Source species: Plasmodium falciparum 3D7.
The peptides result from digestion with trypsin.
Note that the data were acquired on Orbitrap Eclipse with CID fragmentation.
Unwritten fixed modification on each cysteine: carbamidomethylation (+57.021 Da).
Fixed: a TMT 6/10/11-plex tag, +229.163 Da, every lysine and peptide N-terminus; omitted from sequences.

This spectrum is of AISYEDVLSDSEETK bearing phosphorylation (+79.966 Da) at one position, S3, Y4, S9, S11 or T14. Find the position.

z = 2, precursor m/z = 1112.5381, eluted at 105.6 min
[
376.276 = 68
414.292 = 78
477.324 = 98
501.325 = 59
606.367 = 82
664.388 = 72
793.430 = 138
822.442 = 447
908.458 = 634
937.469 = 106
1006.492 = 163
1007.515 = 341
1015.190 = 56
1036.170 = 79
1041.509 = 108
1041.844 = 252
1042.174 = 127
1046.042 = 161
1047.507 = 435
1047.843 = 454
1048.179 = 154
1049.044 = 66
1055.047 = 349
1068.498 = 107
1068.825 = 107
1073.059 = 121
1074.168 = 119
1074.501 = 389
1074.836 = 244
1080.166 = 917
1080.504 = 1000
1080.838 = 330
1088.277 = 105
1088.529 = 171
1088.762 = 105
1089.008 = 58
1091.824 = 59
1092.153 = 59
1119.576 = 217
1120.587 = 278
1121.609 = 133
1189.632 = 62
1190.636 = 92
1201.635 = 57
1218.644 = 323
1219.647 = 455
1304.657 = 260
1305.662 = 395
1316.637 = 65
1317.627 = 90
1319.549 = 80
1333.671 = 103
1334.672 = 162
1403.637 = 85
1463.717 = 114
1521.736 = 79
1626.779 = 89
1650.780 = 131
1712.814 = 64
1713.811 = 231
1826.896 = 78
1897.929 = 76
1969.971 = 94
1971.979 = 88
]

The signal assigned to y5 at 822.442 and y6 at 937.469 is compatible with S9 and not with S11. The ions b4 at 664.388, b5 at 793.430 and b6 at 908.458 fit S9 and not Y4. S9 fits y2 at 477.324, y5 at 822.442 and y6 at 937.469; the alternative, T14, fails to. S9 is the modified position, so the peptide reads AISYEDVLS(+79.97)DSEETK.

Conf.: almost certain
Annotation: 376.28 is y1, 414.29 is b2, 477.32 is y2, 501.33 is b3, 606.37 is y3, 664.39 is b4, 793.43 is b5, 822.44 is y5, 908.46 is b6, 937.47 is y6, 1006.49 is y7-H3PO4, 1119.58 is y8-H3PO4, 1120.59 is y8-H3PO4+i, 1189.63 is b9-H3PO4, 1218.64 is y9-H3PO4, 1219.65 is y9-H3PO4+i, 1304.66 is b10-H3PO4, 1305.66 is b10-H3PO4+i, 1333.67 is y10-H3PO4, 1334.67 is y10-H3PO4+i, 1712.81 is y13-H3PO4